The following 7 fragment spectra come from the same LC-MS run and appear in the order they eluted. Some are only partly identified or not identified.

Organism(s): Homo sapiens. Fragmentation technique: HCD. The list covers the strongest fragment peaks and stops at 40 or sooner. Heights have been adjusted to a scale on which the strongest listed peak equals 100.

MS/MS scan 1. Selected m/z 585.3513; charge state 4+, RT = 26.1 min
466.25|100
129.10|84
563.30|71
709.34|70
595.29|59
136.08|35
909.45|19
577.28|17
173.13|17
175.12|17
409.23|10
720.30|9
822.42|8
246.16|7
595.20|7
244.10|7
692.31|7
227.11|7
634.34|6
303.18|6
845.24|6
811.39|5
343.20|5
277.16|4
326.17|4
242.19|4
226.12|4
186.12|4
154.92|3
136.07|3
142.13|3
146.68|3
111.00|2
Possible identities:
1. KDVKIKKKGKIYSLNEGYAR - 0.90
Neutral mass: 2337.376 Da
Fragment annotation:
466.25|100 (y4)
129.10|84 (?)
563.30|71 (?)
709.34|70 (y6)
595.29|59 (y5)
136.08|35 (imm(Y))
909.45|19 (y8)
577.28|17 (y5-H2O)
173.13|17 (?)
175.12|17 (y1)
409.23|10 (y3)
720.30|9 (?)
822.42|8 (y7)
246.16|7 (y2)
595.20|7 (?)
244.10|7 (internal NE)
692.31|7 (y6-NH3)
227.11|7 (b2-NH3)
634.34|6 (?)
303.18|6 (?)
845.24|6 (?)
811.39|5 (?)
343.20|5 (b3)
277.16|4 (internal IY)
326.17|4 (?)
242.19|4 (internal KI)
226.12|4 (b2-H2O)
186.12|4 (internal KG)
154.92|3 (?)
136.07|3 (?)
142.13|3 (?)
146.68|3 (?)
111.00|2 (?)

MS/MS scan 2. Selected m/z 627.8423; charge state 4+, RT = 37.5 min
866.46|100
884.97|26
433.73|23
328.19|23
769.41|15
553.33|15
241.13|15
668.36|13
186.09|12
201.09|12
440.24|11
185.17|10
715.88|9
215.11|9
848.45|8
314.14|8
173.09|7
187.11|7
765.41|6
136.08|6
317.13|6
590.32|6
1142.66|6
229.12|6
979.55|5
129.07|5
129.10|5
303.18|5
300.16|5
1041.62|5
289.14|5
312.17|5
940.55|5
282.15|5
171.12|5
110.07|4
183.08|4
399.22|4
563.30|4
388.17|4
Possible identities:
1. KAGGMATTGKEAVLDVIPTDIHQR - 0.90
Neutral mass: 2507.340 Da
Fragment annotation:
866.46|100 (y7)
884.97|26 (?)
433.73|23 (y7^2+)
328.19|23 (internal VLD)
769.41|15 (y6)
553.33|15 (y4)
241.13|15 (?)
668.36|13 (y5)
186.09|12 (internal AGG)
201.09|12 (internal EA)
440.24|11 (y3)
185.17|10 (?)
715.88|9 (b15^2+)
215.11|9 (internal DV)
848.45|8 (y7-H2O)
314.14|8 (internal PTD)
173.09|7 (internal AT)
187.11|7 (internal DV-CO)
765.41|6 (b16^2+)
136.08|6 (?)
317.13|6 (internal AGGM)
590.32|6 (?)
1142.66|6 (?)
229.12|6 (internal LD)
979.55|5 (y8)
129.07|5 (internal AG)
129.10|5 (?)
303.18|5 (y2)
300.16|5 (b7-H2O^2+)
1041.62|5 (?)
289.14|5 (?)
312.17|5 (?)
940.55|5 (?)
282.15|5 (?)
171.12|5 (internal AV)
110.07|4 (imm(H))
183.08|4 (internal EA-H2O)
399.22|4 (?)
563.30|4 (?)
388.17|4 (?)

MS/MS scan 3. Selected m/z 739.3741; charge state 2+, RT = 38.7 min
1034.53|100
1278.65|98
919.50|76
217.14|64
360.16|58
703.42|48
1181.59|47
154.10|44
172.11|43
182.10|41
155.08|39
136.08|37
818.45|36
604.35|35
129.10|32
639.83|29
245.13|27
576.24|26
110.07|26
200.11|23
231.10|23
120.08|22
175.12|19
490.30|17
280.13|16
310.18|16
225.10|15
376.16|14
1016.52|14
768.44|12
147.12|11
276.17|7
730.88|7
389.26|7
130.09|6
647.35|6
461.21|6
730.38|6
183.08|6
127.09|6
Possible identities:
1. QAPFDTDVNTLTR - 0.99
Neutral mass: 1476.734 Da
Fragment annotation:
1034.53|100 (y9)
1278.65|98 (y11)
919.50|76 (y8)
217.14|64 (internal PF-CO)
360.16|58 (internal PFD)
703.42|48 (y6)
1181.59|47 (y10)
154.10|44 (?)
172.11|43 (a2)
182.10|41 (b2-H2O)
155.08|39 (?)
136.08|37 (?)
818.45|36 (y7)
604.35|35 (y5)
129.10|32 (?)
639.83|29 (y11^2+)
245.13|27 (internal PF)
576.24|26 (internal PFDTD)
110.07|26 (?)
200.11|23 (b2)
231.10|23 (?)
120.08|22 (imm(F))
175.12|19 (y1)
490.30|17 (y4)
280.13|16 (b3-NH3)
310.18|16 (?)
225.10|15 (?)
376.16|14 (?)
1016.52|14 (y9-H2O)
768.44|12 (?)
147.12|11 (?)
276.17|7 (y2)
730.88|7 (?)
389.26|7 (y3)
130.09|6 (?)
647.35|6 (?)
461.21|6 (internal PFDT)
730.38|6 (?)
183.08|6 (b2-NH3)
127.09|6 (?)

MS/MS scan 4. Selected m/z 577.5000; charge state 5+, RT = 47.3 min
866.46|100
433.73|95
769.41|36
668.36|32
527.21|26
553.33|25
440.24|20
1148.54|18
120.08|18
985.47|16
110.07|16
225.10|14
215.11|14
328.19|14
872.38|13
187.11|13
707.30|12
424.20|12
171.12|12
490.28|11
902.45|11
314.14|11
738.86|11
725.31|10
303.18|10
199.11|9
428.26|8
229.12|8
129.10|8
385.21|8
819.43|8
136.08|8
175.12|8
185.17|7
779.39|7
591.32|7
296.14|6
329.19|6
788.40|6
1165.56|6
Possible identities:
1. VM(+15.99)EKAGGMATTGKEAVLDVIPTDIHQR - 0.45
2. VMEKAGGM(+15.99)ATTGKEAVLDVIPTDIHQR - 0.45
Neutral mass: 2882.464 Da
Fragment annotation for the first candidate:
866.46|100 (y7)
433.73|95 (y7^2+)
769.41|36 (y6)
668.36|32 (y5)
527.21|26 (?)
553.33|25 (y4)
440.24|20 (y3)
1148.54|18 (?)
120.08|18 (?)
985.47|16 (?)
110.07|16 (imm(H))
225.10|14 (?)
215.11|14 (internal DV)
328.19|14 (internal VLD)
872.38|13 (?)
187.11|13 (internal DV-CO)
707.30|12 (?)
424.20|12 (?)
171.12|12 (internal AV)
490.28|11 (y8^2+)
902.45|11 (?)
314.14|11 (internal PTD)
738.86|11 (?)
725.31|10 (?)
303.18|10 (y2)
199.11|9 (internal PT)
428.26|8 (internal KEAV)
229.12|8 (internal LD)
129.10|8 (?)
385.21|8 (y6^2+)
819.43|8 (?)
136.08|8 (?)
175.12|8 (y1)
185.17|7 (?)
779.39|7 (?)
591.32|7 (?)
296.14|6 (?)
329.19|6 (?)
788.40|6 (?)
1165.56|6 (?)

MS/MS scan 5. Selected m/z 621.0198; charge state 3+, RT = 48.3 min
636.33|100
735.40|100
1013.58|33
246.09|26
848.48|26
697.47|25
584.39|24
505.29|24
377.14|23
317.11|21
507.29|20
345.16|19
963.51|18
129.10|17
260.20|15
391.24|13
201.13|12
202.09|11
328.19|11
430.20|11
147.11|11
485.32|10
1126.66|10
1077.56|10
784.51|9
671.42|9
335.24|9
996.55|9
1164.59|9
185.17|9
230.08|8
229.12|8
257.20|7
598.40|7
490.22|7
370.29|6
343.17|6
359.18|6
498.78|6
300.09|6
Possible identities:
1. KKLDVLSNDLVMNMLK - 0.99
Neutral mass: 1860.038 Da
Fragment annotation:
636.33|100 (y5)
735.40|100 (y6)
1013.58|33 (b9)
246.09|26 (internal MN)
848.48|26 (y7)
697.47|25 (b6)
584.39|24 (b5)
505.29|24 (y4)
377.14|23 (internal MNM)
317.11|21 (internal SND)
507.29|20 (b9^2+)
345.16|19 (internal VMN)
963.51|18 (y8)
129.10|17 (b2^2+)
260.20|15 (y2)
391.24|13 (y3)
201.13|12 (internal LS)
202.09|11 (internal SN)
328.19|11 (internal LDV)
430.20|11 (internal LSND)
147.11|11 (y1)
485.32|10 (b4)
1126.66|10 (b10)
1077.56|10 (y9)
784.51|9 (b7)
671.42|9 (?)
335.24|9 (?)
996.55|9 (b9-NH3)
1164.59|9 (y10)
185.17|9 (?)
230.08|8 (internal ND)
229.12|8 (internal LD)
257.20|7 (b2)
598.40|7 (?)
490.22|7 (?)
370.29|6 (b3)
343.17|6 (internal NDL)
359.18|6 (internal NML)
498.78|6 (b9-NH3^2+)
300.09|6 (?)

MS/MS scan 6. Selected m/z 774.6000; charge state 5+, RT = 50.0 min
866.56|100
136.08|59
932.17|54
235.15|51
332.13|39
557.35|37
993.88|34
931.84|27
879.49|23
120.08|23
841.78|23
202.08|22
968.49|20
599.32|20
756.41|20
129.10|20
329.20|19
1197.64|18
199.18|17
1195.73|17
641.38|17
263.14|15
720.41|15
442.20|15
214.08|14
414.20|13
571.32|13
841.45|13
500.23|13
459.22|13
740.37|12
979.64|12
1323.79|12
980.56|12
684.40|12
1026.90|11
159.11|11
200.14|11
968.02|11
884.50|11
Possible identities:
1. SSN(+0.98)IDC(+57.02)LVSVGTIFGIYRKKSTDEPSEKDALQPGR - 0.55
Neutral mass: 3867.964 Da
Fragment annotation:
866.56|100 (?)
136.08|59 (imm(Y))
932.17|54 (y25^3+ isotope)
235.15|51 (?)
332.13|39 (?)
557.35|37 (?)
993.88|34 (y27^3+)
931.84|27 (y25^3+)
879.49|23 (?)
120.08|23 (imm(F))
841.78|23 (y22^3+ isotope)
202.08|22 (?)
968.49|20 (?)
599.32|20 (y11^2+)
756.41|20 (y7)
129.10|20 (?)
329.20|19 (y3)
1197.64|18 (y11)
199.18|17 (?)
1195.73|17 (?)
641.38|17 (y6)
263.14|15 (?)
720.41|15 (?)
442.20|15 (?)
214.08|14 (?)
414.20|13 (?)
571.32|13 (?)
841.45|13 (y22^3+)
500.23|13 (?)
459.22|13 (?)
740.37|12 (?)
979.64|12 (?)
1323.79|12 (?)
980.56|12 (?)
684.40|12 (?)
1026.90|11 (y28^3+)
159.11|11 (?)
200.14|11 (?)
968.02|11 (?)
884.50|11 (y8)

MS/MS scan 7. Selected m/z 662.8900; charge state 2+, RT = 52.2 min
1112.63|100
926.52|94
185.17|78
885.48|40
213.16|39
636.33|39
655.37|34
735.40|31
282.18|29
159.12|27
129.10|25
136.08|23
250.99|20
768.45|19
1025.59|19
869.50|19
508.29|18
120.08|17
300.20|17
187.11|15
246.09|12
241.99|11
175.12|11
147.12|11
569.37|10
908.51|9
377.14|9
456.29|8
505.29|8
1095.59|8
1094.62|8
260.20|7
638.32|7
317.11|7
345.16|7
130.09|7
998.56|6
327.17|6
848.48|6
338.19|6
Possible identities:
1. LVSVGTIFGIYR - 0.99
Neutral mass: 1323.765 Da
Fragment annotation:
1112.63|100 (y10)
926.52|94 (y8)
185.17|78 (a2)
885.48|40 (?)
213.16|39 (b2)
636.33|39 (?)
655.37|34 (y5)
735.40|31 (?)
282.18|29 (b3-H2O)
159.12|27 (internal VS-CO)
129.10|25 (?)
136.08|23 (imm(Y))
250.99|20 (?)
768.45|19 (y6)
1025.59|19 (y9)
869.50|19 (y7)
508.29|18 (y4)
120.08|17 (imm(F))
300.20|17 (b3)
187.11|15 (internal VS)
246.09|12 (?)
241.99|11 (?)
175.12|11 (y1)
147.12|11 (?)
569.37|10 (?)
908.51|9 (y8-H2O)
377.14|9 (?)
456.29|8 (b5)
505.29|8 (?)
1095.59|8 (y10-NH3)
1094.62|8 (y10-H2O)
260.20|7 (?)
638.32|7 (?)
317.11|7 (?)
345.16|7 (?)
130.09|7 (?)
998.56|6 (?)
327.17|6 (?)
848.48|6 (?)
338.19|6 (y2)